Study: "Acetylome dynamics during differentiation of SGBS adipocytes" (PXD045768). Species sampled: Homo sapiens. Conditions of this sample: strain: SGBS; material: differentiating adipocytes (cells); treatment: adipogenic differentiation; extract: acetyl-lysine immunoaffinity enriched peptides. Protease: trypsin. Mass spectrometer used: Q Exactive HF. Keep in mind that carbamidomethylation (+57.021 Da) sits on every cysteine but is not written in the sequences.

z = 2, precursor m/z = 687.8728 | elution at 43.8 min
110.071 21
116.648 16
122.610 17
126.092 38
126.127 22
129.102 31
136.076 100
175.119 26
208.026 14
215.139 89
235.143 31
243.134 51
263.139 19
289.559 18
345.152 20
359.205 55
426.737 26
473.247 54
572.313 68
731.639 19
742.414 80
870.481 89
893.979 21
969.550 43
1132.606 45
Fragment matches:
136.076 imm. Y
215.139 a2
870.481 y7
742.414 y6
572.313 y5
359.205 y3
473.247 y4
243.134 b2
1132.606 y9
969.550 y8
126.092 imm. K(ac)-NH3
235.143 YV-CO internal
426.737 y7-H2O++
175.119 y1
263.139 YV internal
Interpretation: EIYVQK[+42.0106]VNPSR
Conf.: 0.99
Formula: C61H99N17O19
Precursor mass error: +0.5 ppm
Explained intensity: 80%
Cleavages seen: 8 of 10
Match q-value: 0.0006
Cleavage: one end was not made by the enzyme
Residues the ladder does not order: E1-I2, P9-S10